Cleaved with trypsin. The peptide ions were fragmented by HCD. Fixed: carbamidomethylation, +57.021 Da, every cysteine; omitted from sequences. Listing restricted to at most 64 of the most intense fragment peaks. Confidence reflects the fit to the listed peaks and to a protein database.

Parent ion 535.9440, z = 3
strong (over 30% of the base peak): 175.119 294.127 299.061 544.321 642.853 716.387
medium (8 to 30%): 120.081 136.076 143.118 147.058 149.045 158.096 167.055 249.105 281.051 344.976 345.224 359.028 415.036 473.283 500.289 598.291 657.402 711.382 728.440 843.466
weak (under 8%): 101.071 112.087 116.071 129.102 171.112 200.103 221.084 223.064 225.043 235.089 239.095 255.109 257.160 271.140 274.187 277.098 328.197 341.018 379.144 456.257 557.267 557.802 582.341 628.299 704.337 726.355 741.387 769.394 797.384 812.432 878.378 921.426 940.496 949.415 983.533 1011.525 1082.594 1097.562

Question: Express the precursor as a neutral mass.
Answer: From (m/z − 1.00728) × 3 we get 1604.810 Da.

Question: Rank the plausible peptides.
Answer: (+43.01)-MFGIDRDAIAQAVR, probability 0.99

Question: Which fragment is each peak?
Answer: 101.071 is Q immonium, 112.087 is R-NH3 immonium, 120.081 is F immonium, 143.118 is int(GI-CO), 147.058 is a1, 171.112 is int(GI), 175.119 is y1, 200.103 is int(AQ), 257.160 is y2-NH3, 271.140 is int(AQA), 274.187 is y2, 294.127 is a2, 328.197 is y3-NH3, 345.224 is y3, 379.144 is b3, 456.257 is y4-NH3, 473.283 is y4, 500.289 is y9++, 544.321 is y5, 557.802 is y10++, 642.853 is y12++, 657.402 is y6, 716.387 is y13++, 728.440 is y7, 843.466 is y8, 878.378 is b7, 921.426 is a8, 949.415 is b8, 1097.562 is y10-NH3

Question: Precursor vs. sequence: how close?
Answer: Using the theoretical m/z of 535.9437, one obtains an error of +0.5 ppm.

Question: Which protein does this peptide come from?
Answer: Transketolase (TKT, P29401), residues 604 to 617.

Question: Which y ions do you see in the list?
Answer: y1, y2, y3, y4, y5, y6, y7, y8, y9, y10, y12 and y13.